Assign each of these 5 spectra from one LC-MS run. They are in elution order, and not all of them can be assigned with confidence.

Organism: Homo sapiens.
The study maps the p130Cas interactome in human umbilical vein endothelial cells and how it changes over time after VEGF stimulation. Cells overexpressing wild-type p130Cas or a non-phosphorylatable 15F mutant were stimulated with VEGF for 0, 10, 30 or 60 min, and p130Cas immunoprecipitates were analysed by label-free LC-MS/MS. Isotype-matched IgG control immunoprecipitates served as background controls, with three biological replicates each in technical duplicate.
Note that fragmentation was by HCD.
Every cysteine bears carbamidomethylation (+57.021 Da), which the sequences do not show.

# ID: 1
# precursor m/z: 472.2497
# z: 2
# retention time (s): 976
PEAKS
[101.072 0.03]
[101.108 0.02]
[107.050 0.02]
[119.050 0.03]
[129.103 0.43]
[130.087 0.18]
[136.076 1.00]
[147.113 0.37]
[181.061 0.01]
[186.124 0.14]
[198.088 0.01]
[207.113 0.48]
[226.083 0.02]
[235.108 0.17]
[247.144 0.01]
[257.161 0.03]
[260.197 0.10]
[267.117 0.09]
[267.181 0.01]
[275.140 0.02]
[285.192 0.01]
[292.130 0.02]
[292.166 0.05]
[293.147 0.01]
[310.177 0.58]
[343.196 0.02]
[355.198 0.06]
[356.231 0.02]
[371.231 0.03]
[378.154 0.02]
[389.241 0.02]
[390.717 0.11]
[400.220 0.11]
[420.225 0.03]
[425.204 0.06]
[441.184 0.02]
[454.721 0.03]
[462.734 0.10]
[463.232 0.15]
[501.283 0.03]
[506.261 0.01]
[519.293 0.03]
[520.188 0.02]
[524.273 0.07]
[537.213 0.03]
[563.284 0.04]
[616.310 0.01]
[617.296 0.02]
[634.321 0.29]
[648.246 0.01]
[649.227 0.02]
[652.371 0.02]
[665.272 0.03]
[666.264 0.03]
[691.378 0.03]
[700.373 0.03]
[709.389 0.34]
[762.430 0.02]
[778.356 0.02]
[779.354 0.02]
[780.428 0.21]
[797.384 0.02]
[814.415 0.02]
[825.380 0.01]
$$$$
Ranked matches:
* YAGKVDYK, probability 99%
Mods: none
Cleavages seen: 7 of 7
Ion assignments: {"immonium K": 101.108, "y1-H2O": 129.103, "y1-NH3": 130.087, "immonium Y": 136.076, "y1": 147.113, "int GK": 186.124, "a2": 207.113, "b2": 235.108, "int AGK": 257.161, "int GKV": 285.192, "b3": 292.130, "y2-H2O": 292.166, "y2-NH3": 293.147, "y2": 310.177, "int KVD": 343.196, "y6²⁺": 355.198, "int AGKV": 356.231, "y7²⁺": 390.717, "int GKVD": 400.220, "b4": 420.225, "y3": 425.204, "b5-H2O": 501.283, "y4-H2O": 506.261, "b5": 519.293, "y4": 524.273, "b6-H2O": 616.310, "b6-NH3": 617.296, "b6": 634.321, "y5": 652.371, "y6-H2O": 691.378, "y6": 709.389, "y7": 780.428, "b7": 797.384}

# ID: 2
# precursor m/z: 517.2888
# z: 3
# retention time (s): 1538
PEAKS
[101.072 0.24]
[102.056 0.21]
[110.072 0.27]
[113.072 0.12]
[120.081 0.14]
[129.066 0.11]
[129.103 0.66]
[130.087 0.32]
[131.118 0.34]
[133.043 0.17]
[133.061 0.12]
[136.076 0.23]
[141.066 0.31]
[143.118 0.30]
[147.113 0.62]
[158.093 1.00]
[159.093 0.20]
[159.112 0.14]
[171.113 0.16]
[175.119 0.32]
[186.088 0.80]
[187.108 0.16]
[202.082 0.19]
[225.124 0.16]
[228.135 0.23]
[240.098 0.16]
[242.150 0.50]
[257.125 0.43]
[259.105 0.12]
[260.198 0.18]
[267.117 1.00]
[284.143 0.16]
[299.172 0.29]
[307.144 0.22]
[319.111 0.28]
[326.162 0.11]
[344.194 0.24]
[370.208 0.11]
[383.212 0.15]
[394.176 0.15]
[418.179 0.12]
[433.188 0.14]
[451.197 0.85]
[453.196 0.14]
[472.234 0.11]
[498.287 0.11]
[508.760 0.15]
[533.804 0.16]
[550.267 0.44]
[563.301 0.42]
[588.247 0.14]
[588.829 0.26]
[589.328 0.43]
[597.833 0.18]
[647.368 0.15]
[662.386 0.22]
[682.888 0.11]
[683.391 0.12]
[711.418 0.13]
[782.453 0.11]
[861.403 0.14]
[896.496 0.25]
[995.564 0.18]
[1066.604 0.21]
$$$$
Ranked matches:
* NAAVQAVNAHSNILK, probability 99%
Mods: none
Cleavages seen: 10 of 14
Species: Homo sapiens
Ion assignments: {"immonium Q": 101.072, "immonium H": 110.072, "y1-H2O": 129.103, "y1-NH3": 130.087, "y1": 147.113, "a2": 158.093, "b2": 186.088, "b3-NH3": 240.098, "int AAV": 242.150, "b3": 257.125, "y2": 260.198, "int AVQ": 299.172, "int AAVQ": 370.208, "y9²⁺": 498.287, "y10²⁺": 533.804, "y11-H2O²⁺": 588.829, "y11²⁺": 597.833, "y12²⁺": 647.368, "y13²⁺": 682.888, "y13²⁺ isotope": 683.391, "y6": 711.418, "y7": 782.453, "y8": 896.496, "y9": 995.564, "y10": 1066.604}

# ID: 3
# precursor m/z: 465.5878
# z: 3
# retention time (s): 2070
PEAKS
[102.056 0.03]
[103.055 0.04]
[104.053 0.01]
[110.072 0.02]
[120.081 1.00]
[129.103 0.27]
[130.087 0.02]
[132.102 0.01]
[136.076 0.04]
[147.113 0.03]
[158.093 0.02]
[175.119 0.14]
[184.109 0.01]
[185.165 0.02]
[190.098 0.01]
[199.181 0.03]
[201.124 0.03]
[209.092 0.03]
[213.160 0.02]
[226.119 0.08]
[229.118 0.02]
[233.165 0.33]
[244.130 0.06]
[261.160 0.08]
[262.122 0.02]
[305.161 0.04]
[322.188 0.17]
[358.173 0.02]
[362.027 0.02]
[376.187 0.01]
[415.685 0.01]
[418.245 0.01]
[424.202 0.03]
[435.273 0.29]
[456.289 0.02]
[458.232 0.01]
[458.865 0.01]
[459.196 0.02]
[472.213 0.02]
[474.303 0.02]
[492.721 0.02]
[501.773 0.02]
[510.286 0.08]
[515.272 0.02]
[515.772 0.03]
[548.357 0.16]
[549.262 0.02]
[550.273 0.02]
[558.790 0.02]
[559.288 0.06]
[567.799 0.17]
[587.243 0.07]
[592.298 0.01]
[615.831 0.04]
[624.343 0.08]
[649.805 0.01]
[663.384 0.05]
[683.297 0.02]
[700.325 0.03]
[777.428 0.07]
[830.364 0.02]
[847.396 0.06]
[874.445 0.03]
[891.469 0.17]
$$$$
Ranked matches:
* FIDKNNDLLFR, probability 50%
* FLDKNNDLLFR, probability 50%
Ion assignments for the leading candidate: {"immonium F": 120.081, "y1-NH3": 158.093, "y1": 175.119, "int ID-CO": 201.124, "int ID": 229.118, "a2": 233.165, "b4-NH3²⁺": 244.130, "b2": 261.160, "y2-NH3": 305.161, "y2": 322.188, "b3-H2O": 358.173, "b3": 376.187, "b7-NH3²⁺": 415.685, "y3-NH3": 418.245, "b7²⁺": 424.202, "y3": 435.273, "int DKNN": 472.213, "y8-NH3²⁺": 501.773, "y8²⁺": 510.286, "y4": 548.357, "y9-H2O²⁺": 558.790, "y9-NH3²⁺": 559.288, "y9²⁺": 567.799, "y10-NH3²⁺": 615.831, "y10²⁺": 624.343, "y5": 663.384, "y6": 777.428, "b7-NH3": 830.364, "b7": 847.396, "y7-NH3": 874.445, "y7": 891.469}

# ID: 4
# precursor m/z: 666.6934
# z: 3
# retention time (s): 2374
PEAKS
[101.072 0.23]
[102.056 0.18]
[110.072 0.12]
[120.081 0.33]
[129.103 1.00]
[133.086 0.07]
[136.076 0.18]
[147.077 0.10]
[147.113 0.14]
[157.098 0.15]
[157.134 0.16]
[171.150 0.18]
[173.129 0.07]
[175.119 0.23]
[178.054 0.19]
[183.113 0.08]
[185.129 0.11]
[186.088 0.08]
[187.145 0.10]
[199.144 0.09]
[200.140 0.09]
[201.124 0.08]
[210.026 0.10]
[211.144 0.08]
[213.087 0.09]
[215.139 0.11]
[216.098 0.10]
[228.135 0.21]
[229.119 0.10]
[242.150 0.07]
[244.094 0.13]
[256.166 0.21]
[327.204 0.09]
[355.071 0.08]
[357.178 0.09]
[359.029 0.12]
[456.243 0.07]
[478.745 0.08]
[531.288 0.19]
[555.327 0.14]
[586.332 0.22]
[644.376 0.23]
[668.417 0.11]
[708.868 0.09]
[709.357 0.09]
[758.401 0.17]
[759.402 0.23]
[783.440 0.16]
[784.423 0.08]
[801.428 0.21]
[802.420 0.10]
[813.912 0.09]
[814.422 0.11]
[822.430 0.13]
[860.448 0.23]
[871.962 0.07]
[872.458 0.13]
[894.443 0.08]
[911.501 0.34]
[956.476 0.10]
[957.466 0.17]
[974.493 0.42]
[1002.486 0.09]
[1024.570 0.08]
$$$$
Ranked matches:
* GVVVQVMGLLSNSGQPERK, probability 90%
Mods: none
Cleavages seen: 8 of 18
Species: Homo sapiens
Ion assignments: {"immonium Q": 101.072, "immonium E": 102.056, "a2": 129.103, "y1": 147.113, "b2": 157.098, "b3": 256.166, "int VVQ": 327.204, "y13²⁺": 708.868, "y14²⁺": 758.401, "y7": 801.428, "y15-NH3²⁺": 813.912, "y15²⁺": 822.430, "y16²⁺": 871.962, "y16²⁺ isotope": 872.458, "y9": 1002.486}

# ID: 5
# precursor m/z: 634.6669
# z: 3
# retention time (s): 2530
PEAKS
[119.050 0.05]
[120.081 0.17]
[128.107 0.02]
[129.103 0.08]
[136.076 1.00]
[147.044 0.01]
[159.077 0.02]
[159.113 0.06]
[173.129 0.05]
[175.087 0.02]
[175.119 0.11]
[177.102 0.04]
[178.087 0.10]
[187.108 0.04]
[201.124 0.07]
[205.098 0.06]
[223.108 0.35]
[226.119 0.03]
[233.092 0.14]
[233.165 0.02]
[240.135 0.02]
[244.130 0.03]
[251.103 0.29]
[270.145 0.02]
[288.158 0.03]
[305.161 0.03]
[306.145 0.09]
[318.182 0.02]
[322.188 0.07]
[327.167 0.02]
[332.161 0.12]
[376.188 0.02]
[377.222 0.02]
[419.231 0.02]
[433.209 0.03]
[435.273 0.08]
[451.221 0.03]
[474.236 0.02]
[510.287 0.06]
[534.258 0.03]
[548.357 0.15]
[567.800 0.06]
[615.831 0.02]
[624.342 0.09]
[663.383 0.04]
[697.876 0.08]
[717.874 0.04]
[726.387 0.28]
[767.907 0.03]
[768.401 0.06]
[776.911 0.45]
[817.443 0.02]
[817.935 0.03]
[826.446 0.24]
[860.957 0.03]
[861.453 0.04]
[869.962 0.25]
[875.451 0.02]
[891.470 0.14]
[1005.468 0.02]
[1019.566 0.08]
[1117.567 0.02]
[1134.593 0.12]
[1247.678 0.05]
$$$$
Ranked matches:
* YSVTGFLDKNNDLLFR, probability 99%
Mods: none
Cleavages seen: 14 of 15
Species: Homo sapiens
Ion assignments: {"immonium F": 120.081, "immonium Y": 136.076, "int TG": 159.077, "int SV-CO": 159.113, "int VT-CO": 173.129, "y1": 175.119, "int GF-CO": 177.102, "int SV": 187.108, "int VT": 201.124, "int GF": 205.098, "a2": 223.108, "b2-H2O": 233.092, "int DK": 244.130, "b2": 251.103, "int SVT-H2O": 270.145, "int SVT": 288.158, "y2-NH3": 305.161, "int TGF": 306.145, "int GFL": 318.182, "y2": 322.188, "b3-H2O": 332.161, "int FLD": 376.188, "int TGFL": 419.231, "b4-H2O": 433.209, "y3": 435.273, "b4": 451.221, "y8²⁺": 510.287, "y4": 548.357, "y9²⁺": 567.800, "y10-NH3²⁺": 615.831, "y10²⁺": 624.342, "y5": 663.383, "y11²⁺": 697.876, "y12-NH3²⁺": 717.874, "y12²⁺": 726.387, "y13-H2O²⁺": 767.907, "b7": 768.401, "y13²⁺": 776.911, "y14-H2O²⁺": 817.443, "y14-NH3²⁺": 817.935, "y14²⁺": 826.446, "y15-H2O²⁺": 860.957, "y15-NH3²⁺": 861.453, "y15²⁺": 869.962, "y7": 891.470, "y8": 1019.566, "y9-NH3": 1117.567, "y9": 1134.593, "y10": 1247.678}